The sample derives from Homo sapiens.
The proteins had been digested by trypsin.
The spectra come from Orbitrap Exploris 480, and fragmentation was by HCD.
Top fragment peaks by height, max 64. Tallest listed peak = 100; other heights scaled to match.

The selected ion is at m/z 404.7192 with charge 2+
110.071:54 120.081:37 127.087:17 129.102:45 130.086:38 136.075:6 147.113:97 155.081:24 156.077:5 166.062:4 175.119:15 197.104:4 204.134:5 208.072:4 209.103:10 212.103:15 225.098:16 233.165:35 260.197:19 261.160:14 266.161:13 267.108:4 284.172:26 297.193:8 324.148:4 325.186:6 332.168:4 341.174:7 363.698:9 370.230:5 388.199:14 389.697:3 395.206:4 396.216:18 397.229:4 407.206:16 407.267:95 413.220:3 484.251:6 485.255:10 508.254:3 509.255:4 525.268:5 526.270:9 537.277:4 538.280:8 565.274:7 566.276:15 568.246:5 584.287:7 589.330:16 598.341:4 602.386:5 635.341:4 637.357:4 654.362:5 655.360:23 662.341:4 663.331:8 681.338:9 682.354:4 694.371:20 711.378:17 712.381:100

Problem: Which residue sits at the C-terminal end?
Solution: K (lysine).

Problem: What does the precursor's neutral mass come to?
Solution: Taking the proton mass 1.00728 off the m/z and then multiplying by 2 gives 807.424 Da.

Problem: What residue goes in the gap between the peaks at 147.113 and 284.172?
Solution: For a gap of 137.059, the match is histidine (H), with residue mass 137.059.

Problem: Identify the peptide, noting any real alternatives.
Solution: PGGLAEHK - 0.99

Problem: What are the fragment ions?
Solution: 147.113 (y1), 284.172 (y2), 484.251 (y4), 654.362 (y6), 711.378 (y7), 155.081 (b2), 212.103 (b3), 325.186 (b4), 525.268 (b6), 129.102 (y1-H2O), 130.086 (y1-NH3), 266.161 (y2-H2O), 395.206 (y3-H2O), 127.087 (a2), 297.193 (a4), 110.071 (immonium H)

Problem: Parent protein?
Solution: Decorin (DCN, P07585), residues 285 to 292.

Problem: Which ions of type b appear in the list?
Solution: b2, b3, b4 and b6.